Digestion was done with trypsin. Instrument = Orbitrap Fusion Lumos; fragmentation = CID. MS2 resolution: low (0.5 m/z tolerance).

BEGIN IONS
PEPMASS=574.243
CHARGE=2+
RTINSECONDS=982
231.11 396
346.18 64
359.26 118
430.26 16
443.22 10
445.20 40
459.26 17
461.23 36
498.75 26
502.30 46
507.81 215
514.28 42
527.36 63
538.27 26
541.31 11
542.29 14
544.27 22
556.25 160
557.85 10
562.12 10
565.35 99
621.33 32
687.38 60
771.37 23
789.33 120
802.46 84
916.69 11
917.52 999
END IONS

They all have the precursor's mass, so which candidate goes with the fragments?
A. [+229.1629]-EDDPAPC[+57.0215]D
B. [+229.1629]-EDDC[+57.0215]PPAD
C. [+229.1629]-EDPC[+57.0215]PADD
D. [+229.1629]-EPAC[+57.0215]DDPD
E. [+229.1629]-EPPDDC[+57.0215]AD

Choose D, [+229.1629]-EPAC[+57.0215]DDPD.

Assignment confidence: high, 99%
Fragment assignments:
m/z 231.11: y2
m/z 346.18: y3
m/z 359.26: b1
m/z 443.22: y4-H2O
m/z 461.23: y4
m/z 527.36: b3
m/z 565.35: parent-H2O^2+
m/z 621.33: y5
m/z 687.38: b4
m/z 771.37: y7-H2O
m/z 789.33: y7
m/z 802.46: b5
m/z 917.52: b6